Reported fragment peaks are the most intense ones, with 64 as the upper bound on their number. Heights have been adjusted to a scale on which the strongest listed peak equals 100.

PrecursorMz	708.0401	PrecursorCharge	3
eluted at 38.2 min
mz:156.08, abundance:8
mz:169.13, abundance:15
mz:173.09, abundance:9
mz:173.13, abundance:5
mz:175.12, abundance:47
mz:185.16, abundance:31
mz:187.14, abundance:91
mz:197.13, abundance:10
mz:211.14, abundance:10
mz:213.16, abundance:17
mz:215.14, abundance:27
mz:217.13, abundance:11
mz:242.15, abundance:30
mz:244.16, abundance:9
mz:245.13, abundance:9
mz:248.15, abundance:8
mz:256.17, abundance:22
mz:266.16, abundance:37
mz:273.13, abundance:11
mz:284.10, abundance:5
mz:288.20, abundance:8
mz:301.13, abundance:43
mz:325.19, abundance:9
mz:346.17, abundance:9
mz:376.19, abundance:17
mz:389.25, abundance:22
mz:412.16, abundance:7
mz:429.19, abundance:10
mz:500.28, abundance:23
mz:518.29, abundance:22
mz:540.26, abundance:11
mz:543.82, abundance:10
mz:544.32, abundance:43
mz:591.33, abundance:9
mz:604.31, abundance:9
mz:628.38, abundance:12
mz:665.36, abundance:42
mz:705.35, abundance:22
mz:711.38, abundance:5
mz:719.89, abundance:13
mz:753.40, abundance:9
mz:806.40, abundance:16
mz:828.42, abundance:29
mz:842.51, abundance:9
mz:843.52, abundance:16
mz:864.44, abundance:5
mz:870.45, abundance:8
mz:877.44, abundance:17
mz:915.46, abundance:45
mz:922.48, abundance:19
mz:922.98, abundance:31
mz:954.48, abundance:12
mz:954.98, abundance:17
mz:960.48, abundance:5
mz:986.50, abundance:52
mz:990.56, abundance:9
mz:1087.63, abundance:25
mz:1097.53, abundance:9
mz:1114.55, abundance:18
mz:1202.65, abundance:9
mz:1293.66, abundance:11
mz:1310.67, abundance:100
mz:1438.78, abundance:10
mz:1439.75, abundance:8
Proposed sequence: [Carbamyl]-VLQYHKPVQASYFETLR
Assignment confidence: 99%
Mods: carbamylation on the N-terminus; Chemical formula: C98H148N26O27; Precursor error: -1.1 ppm; Explained intensity: 41%; Order not fixed by the main ion series: V1-L2, Q3-H5, P7-V8
Explained peaks:
  175.12 y_1
  288.20 y_2
  389.25 y_3
  518.29 y_4
  665.36 y_5
  828.42 y_6
  915.46 y_7
  986.50 y_8
  1114.55 y_9
  1310.67 y_11
  1438.78 y_12
  719.89 y_12++
  256.17 b_2
  500.28 y_4-H2O
  1097.53 y_9-NH3
  1293.66 y_11-NH3
  711.38 y_12-NH3++
  1439.75 b_12-H2O
  325.19 PVQ internal
  429.19 QYH internal

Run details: Taxonomy: Homo sapiens. Sample conditions: material: lung tissue; clinical group: lung squamous cell carcinoma tumor; method: label-free LC-MS/MS, Q Exactive, basic reversed-phase fractionation; fraction: bRPLC fraction 09. Digestion of the proteins employed trypsin. Fragmentation mode: HCD.